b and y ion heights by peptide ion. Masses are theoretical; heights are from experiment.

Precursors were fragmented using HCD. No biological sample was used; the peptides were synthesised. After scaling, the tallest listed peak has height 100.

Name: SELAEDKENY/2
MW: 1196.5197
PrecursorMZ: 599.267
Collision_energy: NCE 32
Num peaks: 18
182.081 11 y1
217.082 100 b2
296.124 3 y2
330.166 27 b3
401.203 5 b4
425.167 1 y3
434.688 1 y7++
491.230 2 y8++
530.246 1 b5
553.262 9 y4
645.273 1 b6
668.289 17 y5
773.368 1 b7
797.331 27 y6
868.368 42 y7
902.410 6 b8
981.452 21 y8
1016.453 5 b9

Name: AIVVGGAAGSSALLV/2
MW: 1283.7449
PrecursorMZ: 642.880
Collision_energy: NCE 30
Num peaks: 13
118.086 25 y1
185.128 59 b2
231.170 100 y2
284.197 69 b3
383.265 15 b4
440.287 10 b5
568.345 11 b7
639.382 16 b8
696.404 11 b9
783.436 16 b10
870.468 26 b11
941.505 29 b12
1054.589 42 b13

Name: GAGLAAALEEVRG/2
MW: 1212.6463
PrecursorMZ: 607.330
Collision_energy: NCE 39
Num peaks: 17
129.066 26 b2
186.087 74 b3
232.140 14 y2
299.171 18 b4
331.209 67 y3
351.693 1 y6++
370.208 12 b5
441.246 6 b6
460.251 30 y4
512.283 1 b7
589.294 34 y5
702.378 43 y6
773.415 66 y7
844.452 86 y8
915.489 100 y9
1028.573 3 y10
1085.595 7 y11

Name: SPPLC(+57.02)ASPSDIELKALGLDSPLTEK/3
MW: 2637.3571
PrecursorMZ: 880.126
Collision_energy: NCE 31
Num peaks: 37
147.113 15 y1
185.092 100 b2
276.155 9 y2
282.145 49 b3
377.203 31 y3
395.229 27 b4
490.287 3 y4
555.260 20 b5
587.340 34 y5
626.297 26 b6
636.364 15 y12++
674.372 51 y6
692.906 9 y13++
713.329 20 b7
783.895 7 b15++
789.399 20 y7
813.969 8 y15++
840.437 4 b16++
902.483 12 y8
959.504 77 y9
963.525 41 y18++
983.004 3 b19++
1007.041 23 y19++
1012.440 10 b10
1042.560 20 y20++
1072.589 38 y10
1122.575 41 y21++
1143.626 50 y11
1179.117 13 y22++
1227.643 79 y23++
1254.567 10 b12
1271.721 17 y12
1367.651 6 b13
1384.805 11 y13
1513.847 7 y14
1626.931 6 y15
1926.043 7 y18

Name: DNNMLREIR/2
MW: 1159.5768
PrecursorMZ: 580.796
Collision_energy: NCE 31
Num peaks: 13
175.119 30 y1
230.077 12 b2
288.203 73 y2
344.120 10 b3
409.239 1 y6++
417.246 6 y3
437.198 1 b7++
466.261 1 y7++
475.161 4 b4
523.282 100 y8++
744.346 6 b6
873.388 49 b7
986.472 12 b8

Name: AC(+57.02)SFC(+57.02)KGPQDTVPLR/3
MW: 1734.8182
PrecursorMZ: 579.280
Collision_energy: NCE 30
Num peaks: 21
175.119 10 y1
193.132 3 y3++
232.075 40 b2
319.107 6 b3
385.256 54 y3
463.259 5 y8++
484.324 11 y4
491.769 3 y9++
555.817 23 y10++
585.372 25 y5
635.832 44 y11++
700.399 24 y6
709.366 28 y12++
752.882 100 y13++
811.323 1 b7
828.457 4 y7
832.898 4 y14++
925.510 24 y8
982.532 66 y9
1110.627 10 y10
1270.657 3 y11

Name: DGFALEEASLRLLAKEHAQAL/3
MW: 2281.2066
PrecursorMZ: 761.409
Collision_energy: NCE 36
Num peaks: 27
132.102 6 y1
173.056 11 b2
203.139 3 y2
320.124 100 b3
331.198 5 y3
391.161 42 b4
504.245 5 b5
539.294 14 y5
595.296 1 b11++
625.372 3 y11++
633.288 2 b6
668.336 6 y6
681.914 3 y12++
725.430 10 y13++
760.949 15 y14++
796.431 5 y7
807.946 1 b15++
825.470 27 y15++
867.468 10 y8
872.467 6 b16++
889.992 47 y16++
946.534 38 y17++
976.515 1 b18++
980.552 1 y9
982.052 32 y18++
1055.586 2 y19++
1093.636 2 y10

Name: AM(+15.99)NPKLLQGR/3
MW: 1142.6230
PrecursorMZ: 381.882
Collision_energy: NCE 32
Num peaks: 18
175.119 17 y1
219.080 15 b2
232.140 22 y2
237.145 1 y4++
333.123 5 b3
357.735 13 y6++
360.199 58 y3
406.261 42 y7++
430.175 1 b4
463.283 6 y8++
473.283 76 y4
536.800 6 y9++
558.270 1 b5
586.367 100 y5
671.354 4 b6
714.462 24 y6
811.515 22 y7
925.558 1 y8

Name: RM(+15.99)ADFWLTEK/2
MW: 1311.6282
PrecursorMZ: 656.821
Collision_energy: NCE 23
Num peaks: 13
147.113 53 y1
276.155 55 y2
377.203 84 y3
412.181 14 b6++
468.723 29 b7++
490.208 78 b4
490.287 27 y4
519.247 14 b8++
637.276 16 b5
823.435 54 y6
936.440 100 b7
1037.487 52 b8
1166.530 93 b9

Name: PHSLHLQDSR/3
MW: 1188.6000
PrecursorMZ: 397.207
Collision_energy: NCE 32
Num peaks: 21
175.119 9 y1
235.119 29 b2
253.122 1 y4++
262.151 100 y2
286.651 8 b5++
309.664 1 y5++
322.151 4 b3
343.193 1 b6++
377.178 16 y3
378.193 25 y6++
434.735 2 y7++
435.235 6 b4
464.735 1 b8++
478.251 9 y8++
505.237 37 y4
546.781 11 y9++
572.294 8 b5
618.321 41 y5
755.379 19 y6
868.464 10 y7
955.496 12 y8